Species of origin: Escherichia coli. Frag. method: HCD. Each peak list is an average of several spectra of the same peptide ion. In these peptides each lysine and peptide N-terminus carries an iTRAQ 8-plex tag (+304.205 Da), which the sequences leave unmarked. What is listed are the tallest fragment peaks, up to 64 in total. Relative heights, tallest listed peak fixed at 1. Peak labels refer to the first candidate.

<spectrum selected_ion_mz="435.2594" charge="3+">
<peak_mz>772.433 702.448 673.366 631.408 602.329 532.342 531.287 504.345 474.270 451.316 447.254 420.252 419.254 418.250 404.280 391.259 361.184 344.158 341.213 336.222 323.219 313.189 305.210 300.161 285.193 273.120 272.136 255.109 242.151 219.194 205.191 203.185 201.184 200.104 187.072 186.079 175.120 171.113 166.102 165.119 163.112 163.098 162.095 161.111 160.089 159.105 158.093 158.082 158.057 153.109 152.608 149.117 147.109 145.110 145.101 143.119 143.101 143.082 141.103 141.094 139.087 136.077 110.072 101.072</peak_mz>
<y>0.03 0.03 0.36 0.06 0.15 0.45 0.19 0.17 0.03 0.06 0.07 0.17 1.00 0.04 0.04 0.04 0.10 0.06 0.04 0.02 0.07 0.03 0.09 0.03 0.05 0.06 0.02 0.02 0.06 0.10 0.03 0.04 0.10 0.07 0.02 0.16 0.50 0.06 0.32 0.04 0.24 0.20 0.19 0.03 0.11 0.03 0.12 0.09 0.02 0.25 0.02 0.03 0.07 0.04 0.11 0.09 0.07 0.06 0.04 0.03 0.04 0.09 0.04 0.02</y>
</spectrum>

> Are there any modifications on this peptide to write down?
No.

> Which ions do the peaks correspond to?
* 175.120 = y1 +R
* 361.184 = y3 +AD
* 474.270 = y4 +L
* 531.287 = y5 +G
* 602.329 = y6 +A
* 673.366 = y7 +A
* 772.433 = y8 +V
* 419.254 = b1 +N
* 532.342 = b2 +I
* 631.408 = b3 +V
* 702.448 = b4 +A
* 158.093 = y1-NH3
* 272.136 = y2-H2O
* 273.120 = y2-NH3
* 344.158 = y3-NH3
* 391.259 = a1
* 504.345 = a2
* 143.082 = int(AA)
* 143.119 = int(VA-CO)
* 171.113 = int(VA)
* 187.072 = int(AD)
* 200.104 = int(AAG)
* 242.151 = int(VAA)
* 300.161 = int(LAD)
* 313.189 = int(AAGL)
* 305.210 = intact tag
* 420.252 = b1 13C

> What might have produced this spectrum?
NIVAAGLADR
Estimated probability: 0.99

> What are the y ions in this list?
y1, y3, y4, y5, y6, y7 and y8.

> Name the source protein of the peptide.
S-adenosylmethionine synthase (metK, P0A817), residues 285 to 294.

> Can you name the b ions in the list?
b1, b2, b3 and b4.

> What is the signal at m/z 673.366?
m/z: 673.366 | Ion: y7 | Description: the last 7 residues (AAGLADR), charge 1+